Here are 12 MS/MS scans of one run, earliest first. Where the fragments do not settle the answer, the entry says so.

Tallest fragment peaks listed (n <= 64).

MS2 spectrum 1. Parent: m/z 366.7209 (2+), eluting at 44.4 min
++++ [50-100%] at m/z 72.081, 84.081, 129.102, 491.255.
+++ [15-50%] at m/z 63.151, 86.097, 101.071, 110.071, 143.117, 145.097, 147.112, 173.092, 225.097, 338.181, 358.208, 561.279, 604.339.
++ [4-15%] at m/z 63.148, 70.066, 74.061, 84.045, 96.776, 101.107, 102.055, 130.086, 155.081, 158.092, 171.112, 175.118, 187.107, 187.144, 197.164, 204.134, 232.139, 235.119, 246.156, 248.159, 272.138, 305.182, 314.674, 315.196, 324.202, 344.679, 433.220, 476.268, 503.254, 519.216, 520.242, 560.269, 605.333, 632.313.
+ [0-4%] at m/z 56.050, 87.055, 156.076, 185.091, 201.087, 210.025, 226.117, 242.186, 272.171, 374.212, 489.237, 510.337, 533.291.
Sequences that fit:
1. KIGTTGR - 40%
Ion assignments: 84.081 is imm K-NH3; 491.255 is y5; 604.339 is y6; 86.097 is imm L/I; 358.208 is precursor-NH3 2+; 175.118 is y1; 101.107 is a1; 74.061 is imm T; 158.092 is y1-NH3; 232.139 is y2; 242.186 is b2

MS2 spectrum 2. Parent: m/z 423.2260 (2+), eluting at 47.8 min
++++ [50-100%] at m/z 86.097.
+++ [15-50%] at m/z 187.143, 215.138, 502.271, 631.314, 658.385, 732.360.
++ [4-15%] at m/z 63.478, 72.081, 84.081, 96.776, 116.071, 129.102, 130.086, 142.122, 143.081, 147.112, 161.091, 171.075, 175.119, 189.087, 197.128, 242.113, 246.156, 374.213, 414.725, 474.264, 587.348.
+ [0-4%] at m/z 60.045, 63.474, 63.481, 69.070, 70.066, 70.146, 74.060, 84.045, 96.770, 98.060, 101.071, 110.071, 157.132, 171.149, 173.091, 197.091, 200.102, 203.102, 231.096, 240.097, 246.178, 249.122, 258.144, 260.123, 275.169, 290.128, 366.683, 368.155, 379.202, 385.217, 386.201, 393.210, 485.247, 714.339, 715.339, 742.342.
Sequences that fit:
1. ITEQQAR - 95%
Ion assignments: 86.097 is imm L/I; 631.314 is y5; 732.360 is y6; 187.143 is a2; 502.271 is y4; 215.138 is b2; 175.119 is y1; 197.128 is b2-H2O; 374.213 is y3; 246.156 is y2; 101.071 is imm Q; 74.060 is imm T; 231.096 is int. TE; 84.045 is imm E-H2O; 203.102 is int. TE-CO; 366.683 is y6 2+; 715.339 is y6-NH3; 200.102 is int. QA; 485.247 is y4-NH3
Likely also present: STAIAQQK [z=2] - 147.112 is y1; 189.087 is b2; 260.123 is b3; 275.169 is y2; 474.264 is y4; 587.348 is y5; 658.385 is y6

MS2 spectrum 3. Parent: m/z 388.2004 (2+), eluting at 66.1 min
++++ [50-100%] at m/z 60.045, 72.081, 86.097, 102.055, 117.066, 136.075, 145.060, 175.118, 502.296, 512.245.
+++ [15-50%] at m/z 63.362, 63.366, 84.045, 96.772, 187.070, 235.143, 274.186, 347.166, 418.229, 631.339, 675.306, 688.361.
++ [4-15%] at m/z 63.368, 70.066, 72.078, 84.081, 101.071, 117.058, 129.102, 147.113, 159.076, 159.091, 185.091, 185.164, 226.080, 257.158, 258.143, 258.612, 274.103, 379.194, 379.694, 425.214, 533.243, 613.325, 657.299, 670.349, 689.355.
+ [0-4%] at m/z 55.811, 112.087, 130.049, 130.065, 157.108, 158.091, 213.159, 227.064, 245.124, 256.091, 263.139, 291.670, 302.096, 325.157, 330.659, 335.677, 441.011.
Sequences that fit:
1. SGEDLVR - 80%
Ion assignments: 502.296 is y4; 60.045 is a1; 175.118 is y1; 145.060 is b2; 72.081 is imm V; 117.066 is a2; 86.097 is imm L/I; 102.055 is imm E; 631.339 is y5; 688.361 is y6; 274.186 is y2; 187.070 is int. GE; 84.045 is imm E-H2O; 159.076 is int. GE-CO; 613.325 is y5-H2O; 274.103 is b3; 379.194 is precursor-H2O 2+; 670.349 is y6-H2O; 185.164 is int. LV-CO; 257.158 is y2-NH3; 256.091 is b3-H2O; 158.091 is y1-NH3; 335.677 is y6-H2O 2+; 213.159 is int. LV; 112.087 is imm R-NH3; 302.096 is int. GED; 157.108 is y1-H2O

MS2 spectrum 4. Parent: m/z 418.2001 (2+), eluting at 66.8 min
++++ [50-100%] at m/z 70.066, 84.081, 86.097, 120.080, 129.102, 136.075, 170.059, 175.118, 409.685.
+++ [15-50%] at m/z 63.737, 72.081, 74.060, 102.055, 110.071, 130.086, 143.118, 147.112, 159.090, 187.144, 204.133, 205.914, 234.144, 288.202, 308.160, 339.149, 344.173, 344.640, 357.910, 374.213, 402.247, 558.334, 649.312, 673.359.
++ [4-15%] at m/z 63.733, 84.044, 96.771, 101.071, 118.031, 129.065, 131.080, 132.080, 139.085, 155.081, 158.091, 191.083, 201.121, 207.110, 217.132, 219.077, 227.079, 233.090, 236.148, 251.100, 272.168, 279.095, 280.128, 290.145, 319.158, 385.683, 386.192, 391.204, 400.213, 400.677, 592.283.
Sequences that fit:
1. WGSSVGDK - 70%
Ion assignments: 409.685 is precursor-NH3 2+; 129.102 is y1-H2O; 84.081 is imm K-NH3; 159.090 is imm W; 72.081 is imm V; 649.312 is y7; 147.112 is y1; 130.086 is y1-NH3; 319.158 is y3; 592.283 is y6; 400.213 is y4-H2O

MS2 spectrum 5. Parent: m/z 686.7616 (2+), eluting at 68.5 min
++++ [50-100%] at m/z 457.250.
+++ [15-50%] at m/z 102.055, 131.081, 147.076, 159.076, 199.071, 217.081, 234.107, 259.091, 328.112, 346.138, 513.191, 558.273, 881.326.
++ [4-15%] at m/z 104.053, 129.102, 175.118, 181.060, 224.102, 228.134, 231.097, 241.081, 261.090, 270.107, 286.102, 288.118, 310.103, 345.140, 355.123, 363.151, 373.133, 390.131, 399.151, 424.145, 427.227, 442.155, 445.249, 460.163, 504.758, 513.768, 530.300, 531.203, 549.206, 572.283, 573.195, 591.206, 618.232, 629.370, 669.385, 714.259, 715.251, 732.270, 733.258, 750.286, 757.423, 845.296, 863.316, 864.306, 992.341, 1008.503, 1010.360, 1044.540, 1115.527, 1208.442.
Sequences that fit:
1. ESSSSASNMEESAG - 98%
Ion assignments: 147.076 is y2; 102.055 is a1; 199.071 is b2-H2O; 881.326 is b9; 217.081 is b2; 234.107 is y3; 104.053 is imm M; 531.203 is b6-H2O; 863.316 is b9-H2O; 750.286 is b8; 286.102 is b3-H2O; 864.306 is b9-NH3; 373.133 is b4-H2O; 270.107 is int. ESA-H2O; 1010.360 is b10; 345.140 is y4-H2O; 1208.442 is b12-H2O; 732.270 is b8-H2O; 549.206 is b6; 363.151 is y4; 288.118 is int. ESA; 460.163 is b5-H2O; 618.232 is b7-H2O; 390.131 is int. MEE; 733.258 is b8-NH3

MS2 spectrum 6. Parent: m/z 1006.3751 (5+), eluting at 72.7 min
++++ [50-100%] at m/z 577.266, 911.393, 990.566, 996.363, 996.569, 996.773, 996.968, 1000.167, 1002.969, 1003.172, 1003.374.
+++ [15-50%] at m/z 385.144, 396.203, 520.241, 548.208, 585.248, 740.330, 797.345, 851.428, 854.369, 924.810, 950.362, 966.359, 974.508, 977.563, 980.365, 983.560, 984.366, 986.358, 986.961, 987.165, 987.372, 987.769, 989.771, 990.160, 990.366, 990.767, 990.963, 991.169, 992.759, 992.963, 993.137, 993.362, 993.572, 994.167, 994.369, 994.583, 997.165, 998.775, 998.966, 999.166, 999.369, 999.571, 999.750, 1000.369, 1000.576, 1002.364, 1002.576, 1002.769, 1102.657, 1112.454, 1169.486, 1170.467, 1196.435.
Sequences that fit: no peptide assigned

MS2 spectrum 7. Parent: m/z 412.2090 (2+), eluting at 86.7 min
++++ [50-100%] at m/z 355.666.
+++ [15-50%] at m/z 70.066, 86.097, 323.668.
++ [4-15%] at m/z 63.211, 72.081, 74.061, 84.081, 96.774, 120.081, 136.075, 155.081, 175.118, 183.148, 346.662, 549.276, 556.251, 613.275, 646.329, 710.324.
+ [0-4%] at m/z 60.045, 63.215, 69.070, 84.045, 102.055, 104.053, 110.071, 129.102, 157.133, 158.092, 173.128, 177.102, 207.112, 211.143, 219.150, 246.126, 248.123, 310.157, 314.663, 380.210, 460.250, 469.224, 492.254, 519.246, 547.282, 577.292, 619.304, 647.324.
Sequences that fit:
1. IPGSFM[Oxidation]R - 80%
Ion assignments: 355.666 is y6 2+; 86.097 is imm L/I; 70.066 is imm P; 323.668 is y6-CH4SO 2+; 613.275 is y5; 120.081 is imm F; 549.276 is y5-CH4SO; 710.324 is y6; 646.329 is y6-CH4SO; 175.118 is y1; 346.662 is y6-H2O 2+; 556.251 is y4; 183.148 is a2; 155.081 is int. PG; 104.053 is imm M; 380.210 is precursor-CH4SO 2+; 469.224 is y3; 211.143 is b2; 158.092 is y1-NH3; 60.045 is imm S; 492.254 is y4-CH4SO

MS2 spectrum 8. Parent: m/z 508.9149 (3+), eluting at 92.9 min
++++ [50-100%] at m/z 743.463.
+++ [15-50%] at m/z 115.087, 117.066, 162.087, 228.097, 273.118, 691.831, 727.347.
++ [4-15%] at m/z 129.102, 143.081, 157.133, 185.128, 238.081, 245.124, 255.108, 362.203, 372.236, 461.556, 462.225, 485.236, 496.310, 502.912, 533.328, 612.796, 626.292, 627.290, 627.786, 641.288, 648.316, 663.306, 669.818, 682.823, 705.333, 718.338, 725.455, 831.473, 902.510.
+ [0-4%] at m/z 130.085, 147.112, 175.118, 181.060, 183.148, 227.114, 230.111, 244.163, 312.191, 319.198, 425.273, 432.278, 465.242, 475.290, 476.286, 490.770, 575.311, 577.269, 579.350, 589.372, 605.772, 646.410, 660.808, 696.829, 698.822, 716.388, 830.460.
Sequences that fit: not identified

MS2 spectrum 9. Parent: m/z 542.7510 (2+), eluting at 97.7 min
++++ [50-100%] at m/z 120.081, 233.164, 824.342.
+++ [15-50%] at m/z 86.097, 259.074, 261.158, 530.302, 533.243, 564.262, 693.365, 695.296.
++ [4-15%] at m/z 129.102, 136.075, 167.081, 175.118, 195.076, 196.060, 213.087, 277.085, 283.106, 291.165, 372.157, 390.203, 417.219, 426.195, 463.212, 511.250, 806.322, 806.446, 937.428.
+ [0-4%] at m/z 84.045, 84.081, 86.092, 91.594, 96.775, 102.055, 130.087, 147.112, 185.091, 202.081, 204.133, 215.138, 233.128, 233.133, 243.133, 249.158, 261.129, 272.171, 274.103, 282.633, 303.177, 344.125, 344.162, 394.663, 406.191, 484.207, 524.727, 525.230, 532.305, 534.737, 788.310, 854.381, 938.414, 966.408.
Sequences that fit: none found

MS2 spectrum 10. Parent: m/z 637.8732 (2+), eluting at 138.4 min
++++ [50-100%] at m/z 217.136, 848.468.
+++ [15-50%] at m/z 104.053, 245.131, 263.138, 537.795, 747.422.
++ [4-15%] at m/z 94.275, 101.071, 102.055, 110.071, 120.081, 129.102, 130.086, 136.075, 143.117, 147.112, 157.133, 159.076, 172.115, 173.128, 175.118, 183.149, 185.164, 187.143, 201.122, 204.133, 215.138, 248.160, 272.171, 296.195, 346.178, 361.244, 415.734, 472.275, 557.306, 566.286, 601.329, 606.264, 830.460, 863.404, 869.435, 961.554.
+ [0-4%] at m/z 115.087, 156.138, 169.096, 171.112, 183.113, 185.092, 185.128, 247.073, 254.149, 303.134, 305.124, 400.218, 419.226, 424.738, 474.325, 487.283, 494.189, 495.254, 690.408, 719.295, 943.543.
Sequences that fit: no confident match

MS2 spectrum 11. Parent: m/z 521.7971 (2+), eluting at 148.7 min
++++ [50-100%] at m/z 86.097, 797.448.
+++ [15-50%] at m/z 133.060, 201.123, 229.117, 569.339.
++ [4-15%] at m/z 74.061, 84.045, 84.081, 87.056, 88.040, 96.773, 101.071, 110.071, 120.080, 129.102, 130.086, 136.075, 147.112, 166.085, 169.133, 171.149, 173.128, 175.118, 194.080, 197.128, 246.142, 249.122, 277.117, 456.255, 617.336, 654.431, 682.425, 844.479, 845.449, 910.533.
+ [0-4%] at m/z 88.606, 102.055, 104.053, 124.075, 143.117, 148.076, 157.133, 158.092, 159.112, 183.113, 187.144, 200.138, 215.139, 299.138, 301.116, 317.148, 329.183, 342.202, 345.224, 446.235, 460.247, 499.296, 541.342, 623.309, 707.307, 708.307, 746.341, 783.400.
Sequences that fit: none found

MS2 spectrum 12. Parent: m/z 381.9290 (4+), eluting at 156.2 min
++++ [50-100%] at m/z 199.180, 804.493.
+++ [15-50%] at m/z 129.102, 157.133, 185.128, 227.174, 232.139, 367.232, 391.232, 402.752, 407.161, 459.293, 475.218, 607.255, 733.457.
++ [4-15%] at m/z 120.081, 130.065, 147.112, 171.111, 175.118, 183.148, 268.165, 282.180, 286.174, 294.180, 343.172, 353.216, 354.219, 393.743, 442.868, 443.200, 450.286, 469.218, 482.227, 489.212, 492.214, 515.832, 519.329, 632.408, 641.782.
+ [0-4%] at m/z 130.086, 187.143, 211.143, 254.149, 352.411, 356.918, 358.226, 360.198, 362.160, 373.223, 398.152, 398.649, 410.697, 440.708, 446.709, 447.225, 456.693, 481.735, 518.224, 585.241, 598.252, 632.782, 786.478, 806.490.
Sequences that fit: unassigned

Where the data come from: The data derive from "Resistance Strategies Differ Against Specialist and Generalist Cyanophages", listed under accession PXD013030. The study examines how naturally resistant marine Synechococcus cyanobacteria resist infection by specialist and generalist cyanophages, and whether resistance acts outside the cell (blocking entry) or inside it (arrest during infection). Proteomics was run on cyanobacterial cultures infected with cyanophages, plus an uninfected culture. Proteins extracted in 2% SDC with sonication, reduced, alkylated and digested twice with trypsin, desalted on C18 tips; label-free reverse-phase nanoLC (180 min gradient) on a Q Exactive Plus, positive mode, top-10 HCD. Experimental condition: organism: Synechococcus; treatment: cyanophage infection. The proteins had been digested by trypsin. Method used for fragmentation: HCD.